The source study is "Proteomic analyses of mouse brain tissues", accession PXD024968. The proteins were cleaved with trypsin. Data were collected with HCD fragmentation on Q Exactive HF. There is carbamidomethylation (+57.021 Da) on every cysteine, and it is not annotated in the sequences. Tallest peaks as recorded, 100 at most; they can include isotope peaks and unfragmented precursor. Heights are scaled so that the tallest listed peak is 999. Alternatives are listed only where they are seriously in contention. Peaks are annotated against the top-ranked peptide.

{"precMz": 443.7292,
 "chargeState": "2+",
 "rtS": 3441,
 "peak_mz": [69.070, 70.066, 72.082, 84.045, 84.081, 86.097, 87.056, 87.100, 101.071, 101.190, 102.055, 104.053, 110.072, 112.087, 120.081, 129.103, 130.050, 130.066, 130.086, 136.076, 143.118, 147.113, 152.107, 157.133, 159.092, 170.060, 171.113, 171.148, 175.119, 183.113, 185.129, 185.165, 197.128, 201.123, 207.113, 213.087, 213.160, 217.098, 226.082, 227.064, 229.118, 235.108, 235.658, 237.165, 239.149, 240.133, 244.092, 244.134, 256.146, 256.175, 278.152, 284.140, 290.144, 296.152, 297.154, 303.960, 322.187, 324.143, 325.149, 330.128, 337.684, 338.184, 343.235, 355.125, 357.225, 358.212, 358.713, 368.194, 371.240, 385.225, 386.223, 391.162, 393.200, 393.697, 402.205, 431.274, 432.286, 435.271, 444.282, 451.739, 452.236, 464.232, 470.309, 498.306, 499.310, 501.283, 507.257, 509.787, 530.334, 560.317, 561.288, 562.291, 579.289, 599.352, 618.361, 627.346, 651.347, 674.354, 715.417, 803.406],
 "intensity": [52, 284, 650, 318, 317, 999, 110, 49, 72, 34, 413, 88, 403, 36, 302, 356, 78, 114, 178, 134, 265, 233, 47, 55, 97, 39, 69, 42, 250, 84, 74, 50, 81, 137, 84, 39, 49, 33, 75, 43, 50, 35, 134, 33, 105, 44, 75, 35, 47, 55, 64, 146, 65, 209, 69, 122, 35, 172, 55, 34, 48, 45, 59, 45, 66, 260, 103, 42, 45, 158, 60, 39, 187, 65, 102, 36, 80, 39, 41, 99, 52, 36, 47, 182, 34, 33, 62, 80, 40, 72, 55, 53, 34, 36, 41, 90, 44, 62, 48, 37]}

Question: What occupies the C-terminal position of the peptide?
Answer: Lysine, K.

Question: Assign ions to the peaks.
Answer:
| m/z | ion |
|---|---|
| 147.113 | y(1) +K |
| 278.152 | y(2) +M |
| 464.232 | y(3) +W |
| 561.288 | y(4) +P |
| 229.118 | b(2) +DL |
| 129.103 | y(1)-H2O |
| 130.086 | y(1)-NH3 |
| 201.123 | a(2) |
| 70.066 | P immonium |
| 84.081 | K-NH3 immonium |
| 86.097 | L/I immonium |
| 104.053 | M immonium |
| 159.092 | W immonium |
| 87.100 | L/I immonium isotope |

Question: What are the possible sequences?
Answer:
#1 DLPPWMK (confidence 95%)

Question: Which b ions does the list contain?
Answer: b2.